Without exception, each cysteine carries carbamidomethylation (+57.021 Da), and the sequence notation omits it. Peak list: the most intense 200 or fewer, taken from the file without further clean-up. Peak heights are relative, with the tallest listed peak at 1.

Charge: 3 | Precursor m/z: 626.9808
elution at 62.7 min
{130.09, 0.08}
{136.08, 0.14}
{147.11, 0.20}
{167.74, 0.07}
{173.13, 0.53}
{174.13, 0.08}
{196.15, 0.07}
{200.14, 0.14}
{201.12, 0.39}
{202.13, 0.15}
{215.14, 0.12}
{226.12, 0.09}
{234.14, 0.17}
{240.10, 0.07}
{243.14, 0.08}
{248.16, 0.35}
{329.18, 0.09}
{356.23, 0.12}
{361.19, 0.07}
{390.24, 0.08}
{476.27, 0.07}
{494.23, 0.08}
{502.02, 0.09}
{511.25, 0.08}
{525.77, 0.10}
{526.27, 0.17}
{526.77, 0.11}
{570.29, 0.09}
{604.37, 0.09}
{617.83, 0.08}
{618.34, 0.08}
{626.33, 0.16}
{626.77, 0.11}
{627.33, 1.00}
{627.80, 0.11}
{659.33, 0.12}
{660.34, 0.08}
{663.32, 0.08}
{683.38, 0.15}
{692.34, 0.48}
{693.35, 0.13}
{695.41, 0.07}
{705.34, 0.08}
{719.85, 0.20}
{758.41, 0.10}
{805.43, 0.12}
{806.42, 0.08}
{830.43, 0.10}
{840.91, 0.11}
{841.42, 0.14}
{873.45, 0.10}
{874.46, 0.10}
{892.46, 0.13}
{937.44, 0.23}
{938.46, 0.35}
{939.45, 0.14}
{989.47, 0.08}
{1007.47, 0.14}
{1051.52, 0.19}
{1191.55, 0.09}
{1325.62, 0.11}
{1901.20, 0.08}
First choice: NKLTSDVNDSISEDTIK (prob. 99%)
Matched intensity: 23%
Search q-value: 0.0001
Organism: Bacillus atrophaeus
Neutral mass: 1877.921 Da
Order not shown by the fragments: N1-L3, T4-D6, S12-E13, D14-I16
Peak assignments: 130.09 -> y(1)-NH3; 147.11 -> y(1); 226.12 -> b(2)-NH3; 356.23 -> b(3); 476.27 -> y(4); 494.23 -> b(9) 2+; 659.33 -> b(6); 660.34 -> b(6) M+1; 692.34 -> y(6); 693.35 -> y(6) M+1; 758.41 -> b(7); 805.43 -> y(7); 874.46 -> y(8)-H2O; 892.46 -> y(8); 989.47 -> y(9)-H2O; 1007.47 -> y(9)

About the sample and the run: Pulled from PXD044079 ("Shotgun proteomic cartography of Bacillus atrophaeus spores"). Sample origin: Bacillus atrophaeus ATCC 9372. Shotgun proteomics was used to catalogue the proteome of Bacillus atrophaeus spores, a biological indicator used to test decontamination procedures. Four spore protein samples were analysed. Conditions of this sample: strain: ATCC 9372; material: spores; extract: SDS-PAGE single band, trypsin digest. The protease here was trypsin. The spectra were recorded on Q Exactive HF.